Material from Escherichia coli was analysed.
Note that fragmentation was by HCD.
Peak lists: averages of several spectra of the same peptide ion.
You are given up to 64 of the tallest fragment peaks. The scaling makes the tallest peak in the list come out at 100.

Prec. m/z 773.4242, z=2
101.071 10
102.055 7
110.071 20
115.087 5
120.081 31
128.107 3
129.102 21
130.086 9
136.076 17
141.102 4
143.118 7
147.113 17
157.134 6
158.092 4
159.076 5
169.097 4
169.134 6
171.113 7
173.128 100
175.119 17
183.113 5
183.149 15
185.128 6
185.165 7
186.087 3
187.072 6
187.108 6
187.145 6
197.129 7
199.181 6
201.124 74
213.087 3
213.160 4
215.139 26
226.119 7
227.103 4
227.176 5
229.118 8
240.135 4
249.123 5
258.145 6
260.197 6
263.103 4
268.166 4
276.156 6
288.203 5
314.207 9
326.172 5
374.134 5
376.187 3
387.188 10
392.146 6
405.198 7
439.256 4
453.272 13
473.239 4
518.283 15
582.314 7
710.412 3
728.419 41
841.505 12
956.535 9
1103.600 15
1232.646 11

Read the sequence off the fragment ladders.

With a charge of 2+, the precursor at m/z 773.4242 amounts to 1544.834 Da as a neutral molecule.

The y ladder begins at 19.018 (water plus a proton) and is read from the C-terminus:
y1 147.113: +128.095 = K
y2 276.156: +129.043 = E
y3 405.198: +129.042 = E
y4 518.283: +113.085 = L/I
y6 728.419: +210.136 = a gap (could be L/I + P, in either order)
y7 841.505: +113.086 = L/I
y8 956.535: +115.030 = D
y9 1103.600: +147.065 = F
y10 1232.646: +129.046 = E
The whole peptide (MH+) lies 313.20 above the last y ion, matching a gap (residues unknown)

b series from the N-terminal end, starting value H+ (1.007):
b2 201.124: +200.117 = a gap (could be L/I + S, or T + V, in either order)
b3 314.207: +113.083 = L/I

The steps fix (200.117 Da)LEFDL(210.136 Da)LEEK, where a mass stands for residues that they leave open. L is written for L/I.

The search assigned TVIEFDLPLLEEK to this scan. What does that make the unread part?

TV accounts for the 200.117 gap (calc. 200.116).
PL accounts for the 210.136 gap (calc. 210.137).
The whole peptide comes to 1544.834 Da, against 1544.834 measured.

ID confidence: 99%
Marked peaks: {"a2": 173.128, "b2": 201.124, "y6": 728.419, "imm. F": 120.081, "y1-H2O": 129.102, "y1": 147.113, "y4": 518.283, "y9": 1103.600, "internal-PLLE": 453.272, "y7": 841.505, "y10": 1232.646, "y3-H2O": 387.188, "y8": 956.535, "y1-NH3": 130.086, "b3": 314.207, "internal-DL": 229.118, "y3": 405.198, "imm. E": 102.055, "internal-VI-CO": 185.165, "internal-PLLEE": 582.314, "y2-H2O": 258.145, "internal-EFD": 392.146, "internal-LL-CO": 199.181, "y2": 276.156, "internal-EFD-H2O": 374.134, "internal-LL": 227.176, "b2-H2O": 183.113, "internal-DLP": 326.172, "internal-VI": 213.160, "internal-FDLP": 473.239, "internal-DLPL": 439.256, "internal-FD": 263.103, "y6-H2O": 710.412, "internal-FDL": 376.187}